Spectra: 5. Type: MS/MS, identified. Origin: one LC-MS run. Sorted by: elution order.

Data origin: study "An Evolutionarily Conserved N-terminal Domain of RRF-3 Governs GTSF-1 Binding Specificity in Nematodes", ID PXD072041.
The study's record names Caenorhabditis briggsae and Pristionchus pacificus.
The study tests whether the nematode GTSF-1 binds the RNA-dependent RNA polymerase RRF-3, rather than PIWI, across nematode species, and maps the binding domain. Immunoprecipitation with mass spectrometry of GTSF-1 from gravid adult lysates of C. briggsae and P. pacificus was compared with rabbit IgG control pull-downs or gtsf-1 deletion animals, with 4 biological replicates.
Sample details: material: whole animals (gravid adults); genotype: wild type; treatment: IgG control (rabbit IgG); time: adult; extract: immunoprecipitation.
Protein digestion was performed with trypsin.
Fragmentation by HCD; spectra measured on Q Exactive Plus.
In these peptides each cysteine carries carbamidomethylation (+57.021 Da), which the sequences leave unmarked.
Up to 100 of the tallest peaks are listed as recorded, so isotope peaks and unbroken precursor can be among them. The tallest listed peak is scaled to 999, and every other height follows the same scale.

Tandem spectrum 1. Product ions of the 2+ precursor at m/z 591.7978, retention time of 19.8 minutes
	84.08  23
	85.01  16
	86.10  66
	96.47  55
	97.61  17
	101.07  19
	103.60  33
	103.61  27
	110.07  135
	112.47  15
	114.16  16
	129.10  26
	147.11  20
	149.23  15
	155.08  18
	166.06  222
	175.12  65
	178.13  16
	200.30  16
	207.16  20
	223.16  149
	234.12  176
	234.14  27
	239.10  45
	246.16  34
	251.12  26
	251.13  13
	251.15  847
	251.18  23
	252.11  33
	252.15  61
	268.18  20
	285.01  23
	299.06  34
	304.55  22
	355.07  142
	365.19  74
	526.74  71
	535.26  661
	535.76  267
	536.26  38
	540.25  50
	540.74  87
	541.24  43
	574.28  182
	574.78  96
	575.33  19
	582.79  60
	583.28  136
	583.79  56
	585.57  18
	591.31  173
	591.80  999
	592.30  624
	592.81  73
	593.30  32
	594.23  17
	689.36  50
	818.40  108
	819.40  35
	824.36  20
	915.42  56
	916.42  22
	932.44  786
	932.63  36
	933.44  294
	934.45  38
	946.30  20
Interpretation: LHNENSELAR
Confidence: 99%
Also possible: none
Molecular formula: C48H79N17O18
Share of listed intensity explained: 75%
Source protein: Myo-2 (WBGene00116910, A0A2A6D0B2)
Residues whose order the peaks leave open: N5-E7
Interpreted peaks: immonium L/I 86.10 | immonium H 110.07 | y1 175.12 | a2 223.16 | y2 246.16 | b2 251.15 | internal HN 252.11 | b2 isotope 252.15 | b3 365.19 | y9-17^2+ 526.74 | y9^2+ 535.26 | y9^2+ isotope 535.76 | y9^2+ 2nd isotope 536.26 | precursor-18^2+ 582.79 | precursor-17^2+ 583.28 | precursor-17^2+ isotope 583.79 | precursor^2+ 591.80 | precursor^2+ isotope 592.30 | y6 689.36 | y7 818.40 | y7 isotope 819.40 | b7 824.36 | y8-17 915.42 | y8-17 isotope 916.42 | y8 932.44 | y8 isotope 933.44 | y8 2nd isotope 934.45

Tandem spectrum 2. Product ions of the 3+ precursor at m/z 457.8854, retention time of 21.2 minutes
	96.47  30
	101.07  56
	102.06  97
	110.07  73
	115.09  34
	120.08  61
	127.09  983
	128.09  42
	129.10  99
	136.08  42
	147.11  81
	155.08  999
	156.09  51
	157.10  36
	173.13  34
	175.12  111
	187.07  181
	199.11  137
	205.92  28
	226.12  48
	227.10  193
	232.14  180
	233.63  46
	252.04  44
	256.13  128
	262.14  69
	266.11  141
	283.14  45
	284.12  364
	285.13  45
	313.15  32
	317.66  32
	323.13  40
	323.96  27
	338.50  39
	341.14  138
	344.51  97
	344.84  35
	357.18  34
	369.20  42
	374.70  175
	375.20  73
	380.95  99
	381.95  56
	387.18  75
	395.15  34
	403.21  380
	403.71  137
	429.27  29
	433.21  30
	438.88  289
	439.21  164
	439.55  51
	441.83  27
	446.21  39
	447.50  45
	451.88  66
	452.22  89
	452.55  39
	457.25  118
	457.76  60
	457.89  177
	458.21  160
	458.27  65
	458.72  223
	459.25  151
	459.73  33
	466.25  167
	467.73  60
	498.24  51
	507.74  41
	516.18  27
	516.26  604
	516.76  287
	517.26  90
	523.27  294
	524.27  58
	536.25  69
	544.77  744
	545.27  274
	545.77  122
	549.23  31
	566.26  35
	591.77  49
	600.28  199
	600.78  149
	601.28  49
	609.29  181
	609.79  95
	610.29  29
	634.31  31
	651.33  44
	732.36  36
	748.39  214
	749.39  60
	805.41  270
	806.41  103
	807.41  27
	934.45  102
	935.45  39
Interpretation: GPEGPEGPQGPHGR
Confidence: 99%
Also possible: none
Molecular formula: C57H86N20O20
Share of listed intensity explained: 83%
Source protein: Cle-1 (WBGene00096046, A0A2A6CIR4)
Residues whose order the peaks leave open: none
Interpreted peaks: immonium Q 101.07 | immonium E 102.06 | immonium H 110.07 | a2 127.09 | a2 isotope 128.09 | b2 155.08 | b2 isotope 156.09 | y1 175.12 | internal EG 187.07 | internal PE-28 199.11 | internal PQ 226.12 | internal PE 227.10 | y2 232.14 | y4^2+ 233.63 | a3 256.13 | y5^2+ 262.14 | b3-18 266.11 | internal GPQ 283.14 | b3 284.12 | b3 isotope 285.13 | a4 313.15 | y6-17^2+ 317.66 | b4-18 323.13 | b4 341.14 | y3 369.20 | y7^2+ 374.70 | y7^2+ isotope 375.20 | y8^2+ 403.21 | y8^2+ isotope 403.71 | y13^3+ 438.88 | y13^3+ isotope 439.21 | y13^3+ 2nd isotope 439.55 | precursor-18^3+ 451.88 | precursor-18^3+ isotope 452.22 | precursor-18^3+ 2nd isotope 452.55 | precursor^3+ 457.89 | y4 466.25 | y9^2+ 467.73 | y10-17^2+ 507.74 | y10^2+ 516.26 | y10^2+ isotope 516.76 | y10^2+ 2nd isotope 517.26 | y5 523.27 | y5 isotope 524.27 | y11-17^2+ 536.25 | y11^2+ 544.77 | y11^2+ isotope 545.27 | y11^2+ 2nd isotope 545.77 | b6-18 549.23 | internal PEGPQG 566.26 | y12-18^2+ 600.28 | y12-18^2+ isotope 600.78 | y12-18^2+ 2nd isotope 601.28 | y12^2+ 609.29 | y12^2+ isotope 609.79 | y12^2+ 2nd isotope 610.29 | y6-17 634.31 | y6 651.33 | y7 748.39 | y7 isotope 749.39 | y8 805.41 | y8 isotope 806.41 | y8 2nd isotope 807.41 | y9 934.45 | y9 isotope 935.45

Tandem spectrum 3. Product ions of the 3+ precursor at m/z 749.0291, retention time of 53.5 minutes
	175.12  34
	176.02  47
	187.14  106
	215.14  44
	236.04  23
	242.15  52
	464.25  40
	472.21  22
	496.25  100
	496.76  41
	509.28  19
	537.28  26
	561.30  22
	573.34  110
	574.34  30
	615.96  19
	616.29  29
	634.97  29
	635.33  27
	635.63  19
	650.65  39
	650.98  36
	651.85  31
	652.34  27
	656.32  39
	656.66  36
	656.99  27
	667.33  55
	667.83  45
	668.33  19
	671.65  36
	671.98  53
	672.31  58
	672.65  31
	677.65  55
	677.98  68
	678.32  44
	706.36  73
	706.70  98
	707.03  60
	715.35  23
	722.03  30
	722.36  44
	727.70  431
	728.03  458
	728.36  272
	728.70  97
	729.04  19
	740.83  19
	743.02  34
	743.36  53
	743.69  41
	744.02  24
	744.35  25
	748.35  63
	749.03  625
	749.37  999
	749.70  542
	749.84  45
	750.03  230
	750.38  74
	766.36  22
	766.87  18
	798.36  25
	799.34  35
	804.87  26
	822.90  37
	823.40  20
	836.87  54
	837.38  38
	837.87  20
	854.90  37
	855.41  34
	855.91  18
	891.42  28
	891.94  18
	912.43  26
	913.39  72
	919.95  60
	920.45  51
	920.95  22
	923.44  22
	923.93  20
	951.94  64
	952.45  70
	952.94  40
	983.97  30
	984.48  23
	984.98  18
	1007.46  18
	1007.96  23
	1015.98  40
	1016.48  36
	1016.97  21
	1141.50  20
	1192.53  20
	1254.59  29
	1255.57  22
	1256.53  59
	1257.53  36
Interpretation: TLQGHLM[Oxidation]DLNDM[Oxidation]RDPTVTR
Confidence: 99%
Also possible: none
Molecular formula: C91H153N29O33S2
Share of listed intensity explained: 79%
Source protein: Uncharacterized protein (WBGene00104946, A0A8R1YFW3)
Residues whose order the peaks leave open: M7-D8, L9-D11, M12-D14, P15-T18
Interpreted peaks: y1 175.12 | a2 187.14 | b2 215.14 | y8-64^2+ 464.25 | y8^2+ 496.25 | y8^2+ isotope 496.76 | a5 509.28 | b5 537.28 | y5 573.34 | y5 isotope 574.34 | y16^3+ 634.97 | y11-64^2+ 635.33 | y11^2+ 667.33 | y11^2+ isotope 667.83 | y11^2+ 2nd isotope 668.33 | y17^3+ 677.65 | y17^3+ isotope 677.98 | y17^3+ 2nd isotope 678.32 | y18^3+ 715.35 | precursor-64^3+ 727.70 | precursor-64^3+ isotope 728.03 | precursor-64^3+ 2nd isotope 728.36 | precursor-64^3+ 3rd isotope 728.70 | precursor-18^3+ 743.02 | precursor-17^3+ 743.36 | precursor-17^3+ isotope 743.69 | precursor-17^3+ 2nd isotope 744.02 | precursor-17^3+ 3rd isotope 744.35 | precursor^3+ 749.03 | precursor^3+ isotope 749.37 | precursor^3+ 2nd isotope 749.70 | precursor^3+ 3rd isotope 750.03 | y13-64^2+ 766.36 | y13-64^2+ isotope 766.87 | y13^2+ 798.36 | y14-64^2+ 822.90 | y14-64^2+ isotope 823.40 | b14^2+ 836.87 | b14^2+ isotope 837.38 | b14^2+ 2nd isotope 837.87 | y14^2+ 854.90 | y14^2+ isotope 855.41 | y14^2+ 2nd isotope 855.91 | b8 912.43 | y16-64^2+ 919.95 | y16-64^2+ isotope 920.45 | y16-64^2+ 2nd isotope 920.95 | y15^2+ 923.44 | y15^2+ isotope 923.93 | y16^2+ 951.94 | y16^2+ isotope 952.45 | y16^2+ 2nd isotope 952.94 | y17-64^2+ 983.97 | y17-64^2+ isotope 984.48 | y17-64^2+ 2nd isotope 984.98 | y17-17^2+ 1007.46 | y17-17^2+ isotope 1007.96 | y17^2+ 1015.98 | y17^2+ isotope 1016.48 | y17^2+ 2nd isotope 1016.97 | b11 1254.59

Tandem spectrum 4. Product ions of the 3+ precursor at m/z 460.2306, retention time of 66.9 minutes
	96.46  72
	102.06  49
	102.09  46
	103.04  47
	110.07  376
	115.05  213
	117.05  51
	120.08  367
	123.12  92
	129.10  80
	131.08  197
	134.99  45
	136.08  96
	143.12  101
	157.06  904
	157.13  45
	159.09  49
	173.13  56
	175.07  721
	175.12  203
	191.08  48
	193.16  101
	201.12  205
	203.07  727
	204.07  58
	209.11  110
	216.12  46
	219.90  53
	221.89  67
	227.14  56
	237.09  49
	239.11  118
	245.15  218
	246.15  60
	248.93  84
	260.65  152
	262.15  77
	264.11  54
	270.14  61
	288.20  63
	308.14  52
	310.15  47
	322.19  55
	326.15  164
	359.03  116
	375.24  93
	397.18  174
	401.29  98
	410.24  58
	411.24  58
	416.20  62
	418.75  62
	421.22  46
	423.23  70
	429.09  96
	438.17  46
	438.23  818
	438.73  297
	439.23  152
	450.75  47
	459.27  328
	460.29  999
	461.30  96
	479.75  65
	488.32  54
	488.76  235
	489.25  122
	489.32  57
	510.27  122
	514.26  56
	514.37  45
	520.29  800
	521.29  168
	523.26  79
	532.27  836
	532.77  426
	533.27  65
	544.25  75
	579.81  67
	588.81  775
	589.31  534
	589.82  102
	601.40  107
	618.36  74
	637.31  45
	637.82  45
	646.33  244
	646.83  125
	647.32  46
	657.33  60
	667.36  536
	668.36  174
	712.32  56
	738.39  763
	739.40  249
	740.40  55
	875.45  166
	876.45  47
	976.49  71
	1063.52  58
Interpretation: SDISTHAFPTFR
Confidence: 99%
Also possible: none
Molecular formula: C62H91N17O19
Share of listed intensity explained: 66%
Source protein: Medium-chain acyl-CoA ligase ACSF2, mitochondrial (WBGene00280582, A0A2A6C0G3)
Residues whose order the peaks leave open: none
Interpreted peaks: immonium H 110.07 | immonium F 120.08 | internal IS-28 173.13 | a2 175.07 | y1 175.12 | internal IS 201.12 | b2 203.07 | b2 isotope 204.07 | internal TH 239.11 | y4^2+ 260.65 | internal STH-18 308.14 | internal THA 310.15 | y2 322.19 | internal STH 326.15 | internal STHA 397.18 | y3 423.23 | y7^2+ 438.23 | y7^2+ isotope 438.73 | internal ISTH 439.23 | y8-18^2+ 479.75 | y8^2+ 488.76 | y8^2+ isotope 489.25 | y4 520.29 | y4 isotope 521.29 | y9-18^2+ 523.26 | y9^2+ 532.27 | y9^2+ isotope 532.77 | y9^2+ 2nd isotope 533.27 | y10-18^2+ 579.81 | y10^2+ 588.81 | y10^2+ isotope 589.31 | y10^2+ 2nd isotope 589.82 | y11-18^2+ 637.31 | y11-17^2+ 637.82 | y11^2+ 646.33 | y11^2+ isotope 646.83 | y11^2+ 2nd isotope 647.32 | y5 667.36 | y5 isotope 668.36 | b7 712.32 | y6 738.39 | y6 isotope 739.40 | y6 2nd isotope 740.40 | y7 875.45 | y7 isotope 876.45 | y8 976.49 | y9 1063.52

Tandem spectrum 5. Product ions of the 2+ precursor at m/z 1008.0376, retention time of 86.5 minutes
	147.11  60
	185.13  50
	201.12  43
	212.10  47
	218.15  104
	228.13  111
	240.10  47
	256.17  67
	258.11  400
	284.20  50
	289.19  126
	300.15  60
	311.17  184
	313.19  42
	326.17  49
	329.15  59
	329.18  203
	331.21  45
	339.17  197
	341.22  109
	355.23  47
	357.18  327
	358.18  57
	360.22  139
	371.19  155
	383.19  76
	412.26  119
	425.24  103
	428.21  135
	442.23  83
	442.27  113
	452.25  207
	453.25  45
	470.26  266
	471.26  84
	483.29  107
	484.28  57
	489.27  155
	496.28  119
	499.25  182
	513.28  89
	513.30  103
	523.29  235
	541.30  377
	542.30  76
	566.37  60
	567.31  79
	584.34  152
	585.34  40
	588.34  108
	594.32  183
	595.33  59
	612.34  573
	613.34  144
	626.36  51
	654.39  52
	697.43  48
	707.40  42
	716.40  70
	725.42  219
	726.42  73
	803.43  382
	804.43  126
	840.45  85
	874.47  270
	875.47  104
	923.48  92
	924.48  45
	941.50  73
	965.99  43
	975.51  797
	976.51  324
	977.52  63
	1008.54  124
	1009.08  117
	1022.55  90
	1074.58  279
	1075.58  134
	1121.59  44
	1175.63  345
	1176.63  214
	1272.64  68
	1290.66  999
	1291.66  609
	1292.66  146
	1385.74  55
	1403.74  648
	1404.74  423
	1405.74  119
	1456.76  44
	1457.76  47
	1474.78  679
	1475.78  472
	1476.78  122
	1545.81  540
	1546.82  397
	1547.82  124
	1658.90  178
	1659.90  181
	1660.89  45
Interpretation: EGAVLAAIDTVTASQVEAAAK
Confidence: 99%
Also possible: none
Molecular formula: C86H147N23O32
Share of listed intensity explained: 88%
Source protein: Ucr-2.2 (WBGene00098223, A0A2A6C7M5)
Residues whose order the peaks leave open: E1-A3
Interpreted peaks: y1 147.11 | internal LA 185.13 | y2-17 201.12 | y2 218.15 | internal QV 228.13 | b3-18 240.10 | internal LAA 256.17 | b3 258.11 | internal AVL 284.20 | y3 289.19 | internal AID 300.15 | a4 329.18 | b4-18 339.17 | internal GAVL 341.22 | internal AVLA 355.23 | b4 357.18 | b4 isotope 358.18 | y4 360.22 | internal AAID 371.19 | internal QVEA 428.21 | a5 442.27 | b5-18 452.25 | b5-18 isotope 453.25 | b5 470.26 | b5 isotope 471.26 | y5 489.27 | a6 513.30 | b6-18 523.29 | b6 541.30 | b6 isotope 542.30 | a7 584.34 | y6 588.34 | b7-18 594.32 | b7-18 isotope 595.33 | b7 612.34 | b7 isotope 613.34 | a8 697.43 | b8-18 707.40 | y7 716.40 | b8 725.42 | b8 isotope 726.42 | y8 803.43 | y8 isotope 804.43 | b9 840.45 | y9 874.47 | y9 isotope 875.47 | b10-18 923.48 | b10-18 isotope 924.48 | b10 941.50 | y10 975.51 | y10 isotope 976.51 | y10 2nd isotope 977.52 | b11-18 1022.55 | y11 1074.58 | y11 isotope 1075.58 | y12 1175.63 | y12 isotope 1176.63 | y13-18 1272.64 | y13 1290.66 | y13 isotope 1291.66 | y13 2nd isotope 1292.66 | y14-18 1385.74 | y14 1403.74 | y14 isotope 1404.74 | y14 2nd isotope 1405.74 | y15-18 1456.76 | y15-17 1457.76 | y15 1474.78 | y15 isotope 1475.78 | y15 2nd isotope 1476.78 | y16 1545.81 | y16 isotope 1546.82 | y16 2nd isotope 1547.82 | y17 1658.90 | y17 isotope 1659.90 | y17 2nd isotope 1660.89